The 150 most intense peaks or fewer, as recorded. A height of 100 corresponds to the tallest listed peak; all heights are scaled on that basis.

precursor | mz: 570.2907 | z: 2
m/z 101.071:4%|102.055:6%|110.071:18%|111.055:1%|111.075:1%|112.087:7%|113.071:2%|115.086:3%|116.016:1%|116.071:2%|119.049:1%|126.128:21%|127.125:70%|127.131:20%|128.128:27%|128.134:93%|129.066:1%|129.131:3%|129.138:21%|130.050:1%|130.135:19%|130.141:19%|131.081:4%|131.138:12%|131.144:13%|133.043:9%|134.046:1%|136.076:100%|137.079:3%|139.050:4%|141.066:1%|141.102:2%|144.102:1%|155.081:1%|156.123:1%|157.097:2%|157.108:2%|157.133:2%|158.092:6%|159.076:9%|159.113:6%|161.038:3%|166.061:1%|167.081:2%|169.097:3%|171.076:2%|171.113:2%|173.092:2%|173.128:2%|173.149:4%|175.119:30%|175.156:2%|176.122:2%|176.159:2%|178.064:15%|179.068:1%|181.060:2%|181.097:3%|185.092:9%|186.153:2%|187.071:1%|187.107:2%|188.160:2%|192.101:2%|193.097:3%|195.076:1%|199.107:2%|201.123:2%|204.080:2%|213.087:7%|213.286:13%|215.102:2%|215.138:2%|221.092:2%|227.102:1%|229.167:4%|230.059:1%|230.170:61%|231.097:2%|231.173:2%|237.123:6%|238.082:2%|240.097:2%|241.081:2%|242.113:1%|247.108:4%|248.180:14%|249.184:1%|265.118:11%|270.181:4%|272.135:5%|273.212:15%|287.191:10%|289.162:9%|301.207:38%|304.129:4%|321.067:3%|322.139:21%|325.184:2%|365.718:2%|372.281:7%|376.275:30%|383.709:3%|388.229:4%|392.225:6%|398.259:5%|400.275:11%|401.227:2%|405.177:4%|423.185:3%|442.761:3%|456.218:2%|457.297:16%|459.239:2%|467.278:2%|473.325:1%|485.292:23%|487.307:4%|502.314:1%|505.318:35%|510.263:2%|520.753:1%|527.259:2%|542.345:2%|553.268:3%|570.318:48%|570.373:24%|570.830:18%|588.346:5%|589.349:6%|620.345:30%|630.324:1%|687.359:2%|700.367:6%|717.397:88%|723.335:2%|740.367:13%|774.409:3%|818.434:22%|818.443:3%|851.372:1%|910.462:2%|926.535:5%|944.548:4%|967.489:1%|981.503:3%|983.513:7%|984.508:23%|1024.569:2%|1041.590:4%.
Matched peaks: y1 +K[+229.1629] at 376.275 | y2 +E at 505.318 | y3 +D at 620.345 | y4 +P at 717.397 | y5 +T at 818.443 | y6 +Y at 981.503 | b2 +TG at 159.076 | b3 +Y at 322.139 | b4 +T at 423.185 | y2-H2O at 487.307 | y4-NH3 at 700.367 | b2-H2O at 141.066 | b3-H2O at 304.129 | b4-H2O at 405.177 | imm E at 102.055 | imm Y at 136.076 | tag ion at 230.170 | reporter ion at 126.128 | reporter ion at 127.125 | reporter ion at 127.131 | reporter ion at 128.128 | reporter ion at 128.134 | reporter ion at 129.131 | reporter ion at 129.138 | reporter ion at 130.135 | reporter ion at 130.141 | reporter ion at 131.138 | reporter ion at 131.144 | imm Y 13C at 137.079 | tag ion 13C at 231.173
Putative IDs:
* TGYTPDEK[+229.1629] (99%)
Modifications: a TMT 6/10/11-plex tag on K8
Formula: C47[13C]4H79N10[15N]O18
Precursor error: -3.6 ppm
Matched intensity: 53%
Cleavages seen: 6 of 7
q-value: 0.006
Protein: NADH dehydrogenase [ubiquinone] 1 beta subcomplex subunit 6 (NDUFB6, O95139)
Organism: Homo sapiens
Precursor neutral mass: 1138.567 Da
Residues the ladder does not order: T1-G2

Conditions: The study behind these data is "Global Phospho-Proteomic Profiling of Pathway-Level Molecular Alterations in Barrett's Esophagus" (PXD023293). Taxon: Homo sapiens. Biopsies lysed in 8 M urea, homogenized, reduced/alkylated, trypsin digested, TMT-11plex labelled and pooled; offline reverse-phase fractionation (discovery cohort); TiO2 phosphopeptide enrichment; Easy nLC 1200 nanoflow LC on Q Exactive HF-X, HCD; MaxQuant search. Experimental condition: material: esophageal biopsy; multiplexed: Barrett's esophagus, paired adjacent normal and non-Barrett's control biopsies. Proteolysis was carried out with trypsin. Data were collected on Q Exactive HF-X. Charge deconvolution was applied to those fragments whose charge was readable.